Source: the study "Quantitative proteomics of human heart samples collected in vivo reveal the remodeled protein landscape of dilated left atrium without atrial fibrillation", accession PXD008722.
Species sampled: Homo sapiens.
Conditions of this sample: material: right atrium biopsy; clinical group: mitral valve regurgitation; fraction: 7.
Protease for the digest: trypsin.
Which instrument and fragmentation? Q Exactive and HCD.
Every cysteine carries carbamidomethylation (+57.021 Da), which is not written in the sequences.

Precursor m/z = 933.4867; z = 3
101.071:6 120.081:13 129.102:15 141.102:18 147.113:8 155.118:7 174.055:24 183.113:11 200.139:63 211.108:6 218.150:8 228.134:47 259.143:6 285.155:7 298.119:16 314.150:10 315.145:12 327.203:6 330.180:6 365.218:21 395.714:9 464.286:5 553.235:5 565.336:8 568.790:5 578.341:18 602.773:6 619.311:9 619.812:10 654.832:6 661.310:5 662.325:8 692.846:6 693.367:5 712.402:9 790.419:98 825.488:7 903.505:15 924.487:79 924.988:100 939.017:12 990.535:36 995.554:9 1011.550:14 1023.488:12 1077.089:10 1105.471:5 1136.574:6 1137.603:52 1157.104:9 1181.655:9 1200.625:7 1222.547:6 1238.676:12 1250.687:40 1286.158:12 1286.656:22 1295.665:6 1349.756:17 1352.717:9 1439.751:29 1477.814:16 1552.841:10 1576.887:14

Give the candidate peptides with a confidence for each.
NLGNSCYLNSVVQVLFSIPDFQRK
Assignment confidence: 0.99

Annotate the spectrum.
101.071 → immonium Q
120.081 → immonium F
129.102 → y1-H2O
147.113 → y1
200.139 → a2
211.108 → b2-NH3
228.134 → b2
285.155 → b3
327.203 → int. VVQ
395.714 → y6^2+
578.341 → y4
693.367 → y5
790.419 → y6
903.505 → y7
939.017 → y16^2+
990.535 → y8
995.554 → y17^2+
1077.089 → y18^2+
1105.471 → b10-H2O
1137.603 → y9
1157.104 → y19^2+
1200.625 → y20^2+
1222.547 → b11
1250.687 → y10
1286.158 → y22^2+
1286.656 → y22^2+ isotope
1349.756 → y11
1477.814 → y12
1576.887 → y13

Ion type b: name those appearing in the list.
b2, b3 and b11.

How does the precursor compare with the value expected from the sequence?
+5.8 ppm, based on a calculated m/z of 933.4813.

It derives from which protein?
Ubiquitin carboxyl-terminal hydrolase 5 (USP5, P45974), residues 330 to 353.